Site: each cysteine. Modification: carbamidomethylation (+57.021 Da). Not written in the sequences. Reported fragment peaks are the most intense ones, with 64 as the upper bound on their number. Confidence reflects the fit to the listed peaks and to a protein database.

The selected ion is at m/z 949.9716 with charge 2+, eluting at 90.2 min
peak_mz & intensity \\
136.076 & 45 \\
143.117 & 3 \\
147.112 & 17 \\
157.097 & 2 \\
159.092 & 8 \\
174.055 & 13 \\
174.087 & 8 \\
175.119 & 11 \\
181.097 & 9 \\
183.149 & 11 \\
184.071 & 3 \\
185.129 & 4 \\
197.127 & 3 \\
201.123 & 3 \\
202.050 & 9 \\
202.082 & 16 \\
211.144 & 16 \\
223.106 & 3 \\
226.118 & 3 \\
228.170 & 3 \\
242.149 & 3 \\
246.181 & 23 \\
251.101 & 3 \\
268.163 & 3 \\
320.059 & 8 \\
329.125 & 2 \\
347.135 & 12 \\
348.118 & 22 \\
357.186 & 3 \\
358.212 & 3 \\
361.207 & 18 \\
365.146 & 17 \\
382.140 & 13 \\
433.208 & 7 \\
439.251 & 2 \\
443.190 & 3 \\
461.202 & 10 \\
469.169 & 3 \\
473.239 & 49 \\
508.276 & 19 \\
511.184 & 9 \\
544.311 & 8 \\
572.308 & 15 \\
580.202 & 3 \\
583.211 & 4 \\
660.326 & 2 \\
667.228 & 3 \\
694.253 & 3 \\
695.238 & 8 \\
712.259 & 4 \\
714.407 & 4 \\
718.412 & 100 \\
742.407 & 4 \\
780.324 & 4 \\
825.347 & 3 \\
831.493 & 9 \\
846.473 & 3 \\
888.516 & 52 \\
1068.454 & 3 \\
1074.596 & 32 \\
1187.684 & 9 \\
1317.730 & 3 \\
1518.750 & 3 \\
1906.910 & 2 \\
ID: NSYW(diox)ELWGLPLFDVK
Confidence: strong, 90%
Could also be: -
Monoisotopic mass: 1897.9251 Da; Error: +1.9 ppm; Intensity explained: 81%; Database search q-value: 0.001; Protein's organism: Phaeodactylum tricornutum; Stretches of unproven order: N1-S2, P10-L11
Peaks accounted for:
- Y immonium, 136.076
- y1, 147.112
- W immonium, 159.092
- a2, 174.087
- internal-LP-CO, 183.149
- b2-H2O, 184.071
- b2, 202.082
- internal-LP, 211.144
- internal-SY-CO, 223.106
- y2-H2O, 228.170
- y2, 246.181
- internal-SY, 251.101
- internal-GLP, 268.163
- b3-H2O, 347.135
- b3-NH3, 348.118
- internal-PLF, 358.212
- y3, 361.207
- b3, 365.146
- internal-YW(diox), 382.140
- internal-W(diox)EL-H2O, 443.190
- internal-W(diox)EL, 461.202
- internal-SYW(diox), 469.169
- internal-PLFD, 473.239
- y4, 508.276
- internal-YW(diox)E, 511.184
- internal-PLFDV, 572.308
- b4, 583.211
- b5-H2O, 694.253
- b5, 712.259
- y6, 718.412
- b6, 825.347
- y7, 831.493
- y8, 888.516
- y9, 1074.596
- y10, 1187.684

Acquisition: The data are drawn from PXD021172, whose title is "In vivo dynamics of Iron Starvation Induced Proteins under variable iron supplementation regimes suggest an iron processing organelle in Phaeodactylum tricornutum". The sample under study is from Phaeodactylum tricornutum. Recorded for this sample: material: cells. The digest was prepared with trypsin. Acquired on Q Exactive Plus.